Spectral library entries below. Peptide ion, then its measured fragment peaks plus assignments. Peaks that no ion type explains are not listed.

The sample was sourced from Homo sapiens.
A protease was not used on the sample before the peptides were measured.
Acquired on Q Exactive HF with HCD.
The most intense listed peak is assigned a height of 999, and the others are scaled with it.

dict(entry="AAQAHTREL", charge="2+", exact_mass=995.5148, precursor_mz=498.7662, mz_values=[84.045, 86.097, 101.071, 110.072, 115.087, 132.102, 143.082, 172.108, 200.103, 209.103, 243.146, 254.114, 271.140, 319.174, 328.180, 342.178, 354.693, 363.699, 368.696, 417.246, 418.723, 419.216, 427.728, 433.218, 451.242, 454.241, 463.247, 479.239, 489.761, 518.294, 637.342, 655.353, 708.382, 726.390, 837.424, 854.449], intensity_values=[150, 76, 999, 159, 586, 32, 540, 54, 180, 56, 29, 25, 370, 78, 270, 86, 71, 141, 60, 119, 386, 407, 133, 87, 80, 50, 289, 37, 89, 388, 40, 565, 27, 556, 76, 141], ann=["E-H2O immonium", "L/I immonium", "Q immonium", "H immonium", "a2", "y1", "b2", "internal AQ-CO", "internal AQ", "internal AH", "a3", "b3-NH3", "b3", "y5-H2O²⁺", "y5²⁺", "b4", "y6-H2O²⁺", "y6²⁺", "b7²⁺", "y3", "y7-H2O²⁺", "y7-NH3²⁺", "y7²⁺", "b8²⁺", "a5", "y8-H2O²⁺", "y8²⁺", "b5", "prec-H2O²⁺", "y4", "y5-H2O", "y5", "y6-H2O", "y6", "y7-NH3", "y7"])
ID confidence: almost certain